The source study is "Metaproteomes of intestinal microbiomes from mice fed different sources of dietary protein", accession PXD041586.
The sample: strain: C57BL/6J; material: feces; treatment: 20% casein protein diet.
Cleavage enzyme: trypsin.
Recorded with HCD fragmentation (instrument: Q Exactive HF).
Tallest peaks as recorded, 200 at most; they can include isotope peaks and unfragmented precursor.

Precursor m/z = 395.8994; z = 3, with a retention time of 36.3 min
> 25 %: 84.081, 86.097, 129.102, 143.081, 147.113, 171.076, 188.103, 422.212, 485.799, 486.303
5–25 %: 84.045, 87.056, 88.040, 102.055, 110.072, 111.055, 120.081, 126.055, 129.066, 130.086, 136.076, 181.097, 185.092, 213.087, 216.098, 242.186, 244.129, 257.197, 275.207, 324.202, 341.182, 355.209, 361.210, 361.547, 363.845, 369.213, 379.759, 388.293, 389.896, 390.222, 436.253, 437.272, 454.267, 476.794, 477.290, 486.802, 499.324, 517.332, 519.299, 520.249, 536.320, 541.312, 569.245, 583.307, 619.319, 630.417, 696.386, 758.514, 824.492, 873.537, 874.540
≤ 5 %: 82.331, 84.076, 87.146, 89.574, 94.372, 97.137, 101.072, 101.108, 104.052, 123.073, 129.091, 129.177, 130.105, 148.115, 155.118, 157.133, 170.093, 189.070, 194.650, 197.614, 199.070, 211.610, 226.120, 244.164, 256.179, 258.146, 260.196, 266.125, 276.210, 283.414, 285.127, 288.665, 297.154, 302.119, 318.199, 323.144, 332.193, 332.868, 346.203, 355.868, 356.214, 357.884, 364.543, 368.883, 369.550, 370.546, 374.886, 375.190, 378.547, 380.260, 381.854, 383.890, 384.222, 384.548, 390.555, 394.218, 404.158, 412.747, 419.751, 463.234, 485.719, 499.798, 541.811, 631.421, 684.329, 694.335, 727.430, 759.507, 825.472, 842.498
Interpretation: TNPDKELLKK
Certainty: 90%
Alternative assignments: TNPDKLELKK - 10%
Monoisotopic mass: 1184.6765 Da | Error: -0.1 ppm | Bonds covered: 7 of 9 | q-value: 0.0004 | Protein: Protein TIC110, chloroplastic (KIW84_054324, A0A9D5AI60) | Residues: 665-674 | Neutral mass: 1184.676 Da
Fragment annotation (top candidate): 84.045 is imm E-H2O, 84.081 is imm K-NH3, 86.097 is imm L/I, 87.056 is imm N, 88.040 is imm D, 101.108 is imm K, 102.055 is imm E, 129.102 is y1-H2O, 130.086 is y1-NH3, 130.105 is y1-H2O iso1, 147.113 is y1, 148.115 is y1 iso1, 188.103 is a2, 194.650 is y3 2+, 199.070 is b2-NH3, 216.098 is b2, 257.197 is y2-H2O, 275.207 is y2, 276.210 is y2 iso1, 324.202 is y8 3+, 341.182 is internal PDK, 379.759 is y6 2+, 380.260 is y6 2+ iso1, 388.293 is y3, 389.896 is precursor-H2O 3+, 390.222 is precursor-NH3 3+, 390.555 is precursor-NH3 3+ iso1, 437.272 is y7 2+, 476.794 is y8-H2O 2+, 477.290 is y8-NH3 2+, 485.799 is y8 2+, 486.303 is y8 2+ iso1, 486.802 is y8 2+ iso2, 583.307 is internal PDKEL, 630.417 is y5, 631.421 is y5 iso1, 758.514 is y6, 873.537 is y7, 874.540 is y7 iso1